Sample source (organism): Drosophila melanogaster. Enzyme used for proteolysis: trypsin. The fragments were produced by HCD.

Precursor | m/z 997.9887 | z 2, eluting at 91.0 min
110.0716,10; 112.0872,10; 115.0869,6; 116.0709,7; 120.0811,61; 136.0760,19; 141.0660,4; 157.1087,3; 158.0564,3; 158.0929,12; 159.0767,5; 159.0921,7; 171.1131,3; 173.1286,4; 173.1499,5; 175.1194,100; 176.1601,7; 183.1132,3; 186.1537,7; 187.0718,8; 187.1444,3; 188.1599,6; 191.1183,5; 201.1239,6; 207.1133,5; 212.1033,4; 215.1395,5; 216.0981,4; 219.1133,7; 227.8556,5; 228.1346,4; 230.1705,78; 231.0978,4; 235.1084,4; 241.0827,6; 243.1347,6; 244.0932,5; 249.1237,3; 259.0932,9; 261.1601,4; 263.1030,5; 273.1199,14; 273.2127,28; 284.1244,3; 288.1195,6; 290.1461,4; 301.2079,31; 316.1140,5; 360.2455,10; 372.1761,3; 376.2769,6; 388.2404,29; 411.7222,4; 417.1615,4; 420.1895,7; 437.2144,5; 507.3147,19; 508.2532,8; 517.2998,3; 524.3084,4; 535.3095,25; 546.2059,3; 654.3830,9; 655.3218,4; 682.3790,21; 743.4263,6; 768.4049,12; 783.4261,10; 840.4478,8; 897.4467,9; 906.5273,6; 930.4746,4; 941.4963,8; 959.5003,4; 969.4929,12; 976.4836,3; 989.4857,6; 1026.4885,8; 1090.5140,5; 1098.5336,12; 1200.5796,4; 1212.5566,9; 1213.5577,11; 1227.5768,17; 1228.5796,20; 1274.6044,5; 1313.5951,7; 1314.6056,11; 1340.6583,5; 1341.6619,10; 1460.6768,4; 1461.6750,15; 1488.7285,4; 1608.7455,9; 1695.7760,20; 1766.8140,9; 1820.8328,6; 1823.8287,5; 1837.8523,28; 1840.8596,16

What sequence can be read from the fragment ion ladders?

Precursor record: m/z 997.9887 | charge 2+ | neutral mass 1993.963 Da.

y series, read from the C-terminus, beginning at water plus a proton (19.018):
y1 175.1194: +156.1016 = R
y2 290.1461: +115.0267 = D
y3 437.2144: +147.0683 = F
y4 508.2532: +71.0388 = A
y5 655.3218: +147.0686 = F
y6 768.4049: +113.0831 = L/I
y7 897.4467: +129.0418 = E
y8 1026.4885: +129.0418 = E
y(n) 1212.5566: +186.0681 = perhaps W, or A + D, or E + G (order unknown)
y(n) 1313.5951: +101.0385 = T
y(n) 1460.6768: +147.0817 = F
Taking the last y ion from MH+ leaves 534.29 = an unassigned stretch

Series: b; read from: N-terminus; start: a proton (1.007):
b1 301.2079: +300.2006 = A with the terminal +229.16
b2 388.2404: +87.0325 = S
b3 535.3095: +147.0691 = F
b4 682.3790: +147.0695 = F
b5 783.4261: +101.0471 = T
b6 840.4478: +57.0217 = G
b7 969.4929: +129.0451 = E
b8 1098.5336: +129.0407 = E
b9 1227.5768: +129.0432 = E
b10 1340.6583: +113.0815 = L/I

Sequence matched: [TMT6plex]-ASFFTGEEELFAFDR (theoretical mass 1993.962 Da). These steps cannot tell L from I.

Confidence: almost certain, 99%
Annotated peaks:
imm. R-NH3	112.0872
imm. F	120.0811
internal TG-H2O	141.0660
y1-H2O	157.1087
y1-NH3	158.0929
internal TG	159.0767
y1	175.1194
internal GE	187.0718
internal FA-CO	191.1183
internal SF-CO	207.1133
internal EL-CO	215.1395
internal FA	219.1133
cleaved tag	230.1705
internal EE-CO	231.0978
internal SF	235.1084
internal EE-H2O	241.0827
internal EL	243.1347
internal FT	249.1237
internal EE	259.0932
internal LF	261.1601
internal FD	263.1030
y2-NH3	273.1199
a1	273.2127
internal TGE	288.1195
y2	290.1461
b1	301.2079
internal GEE	316.1140
a2	360.2455
internal EEL	372.1761
b2	388.2404
internal TGEE	417.1615
y3-NH3	420.1895
y3	437.2144
a3	507.3147
y4	508.2532
b3-H2O	517.2998
b3	535.3095
a4	654.3830
y5	655.3218
b4	682.3790
y6	768.4049
b5	783.4261
b6	840.4478
y7	897.4467
a7	941.4963
b7	969.4929
prec-NH3++	989.4857
y8	1026.4885
b8	1098.5336
y10	1212.5566
y10 iso1	1213.5577
b9	1227.5768
b9 iso1	1228.5796
y11	1313.5951
y11 iso1	1314.6056
b10	1340.6583
y12	1460.6768